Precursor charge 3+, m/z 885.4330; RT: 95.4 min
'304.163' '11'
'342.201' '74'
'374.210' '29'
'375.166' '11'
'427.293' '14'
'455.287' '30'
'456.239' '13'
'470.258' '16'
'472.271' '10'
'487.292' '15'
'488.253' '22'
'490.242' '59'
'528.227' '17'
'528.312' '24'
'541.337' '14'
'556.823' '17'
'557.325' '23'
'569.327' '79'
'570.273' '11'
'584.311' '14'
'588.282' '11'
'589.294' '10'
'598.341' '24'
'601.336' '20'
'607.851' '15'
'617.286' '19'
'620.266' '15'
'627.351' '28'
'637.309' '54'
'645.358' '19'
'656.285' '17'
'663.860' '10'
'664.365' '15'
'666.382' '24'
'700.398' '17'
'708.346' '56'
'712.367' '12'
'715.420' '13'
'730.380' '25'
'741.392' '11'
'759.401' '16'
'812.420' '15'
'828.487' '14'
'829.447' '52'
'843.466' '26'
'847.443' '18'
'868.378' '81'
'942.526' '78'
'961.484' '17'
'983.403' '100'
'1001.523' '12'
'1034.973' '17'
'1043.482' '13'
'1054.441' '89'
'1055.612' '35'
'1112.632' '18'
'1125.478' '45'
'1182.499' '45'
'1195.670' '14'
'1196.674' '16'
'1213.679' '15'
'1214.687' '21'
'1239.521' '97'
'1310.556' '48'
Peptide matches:
1. VIEINPYLLGTMAGGAADC[+57.0215]AFWER: 99%
Elemental formula: C119H180N30O35S2 | Calculated monoisotopic mass: 2653.2669 Da | Error: +3.9 ppm | Precursor neutral mass: 2653.277 Da | Order not fixed by the main ion series: V1-E3, E23-R24
Explained peaks: {"983.403": "y7", "1239.521": "y11", "1054.441": "y8", "868.378": "y6", "569.327": "b5", "942.526": "b8", "342.201": "b3", "490.242": "y3", "708.346": "y5", "637.309": "y4", "829.447": "b7", "1310.556": "y12", "1125.478": "y9", "1182.499": "y10", "1055.612": "b9", "455.287": "b4", "374.210": "int(PYL)", "666.382": "b6", "488.253": "int(INPY)", "1214.687": "b11 isotope", "645.358": "int(PYLLGT)", "1112.632": "b10", "1034.973": "y19-NH3++", "1196.674": "b11-H2O isotope", "470.258": "int(IEIN)", "620.266": "y11++", "812.420": "b7-NH3", "1213.679": "b11", "487.292": "int(PYLL)", "1195.670": "b11-H2O", "427.293": "a4", "541.337": "a5", "1043.482": "y19++", "375.166": "int(NPY)", "304.163": "y2"}

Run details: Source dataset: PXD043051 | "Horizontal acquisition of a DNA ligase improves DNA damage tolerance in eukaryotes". The sample analysed here came from Adineta vaga. Conditions of this sample: material: whole animal soluble protein extract. Digested with trypsin. For these measurements the instrument was timsTOF Pro.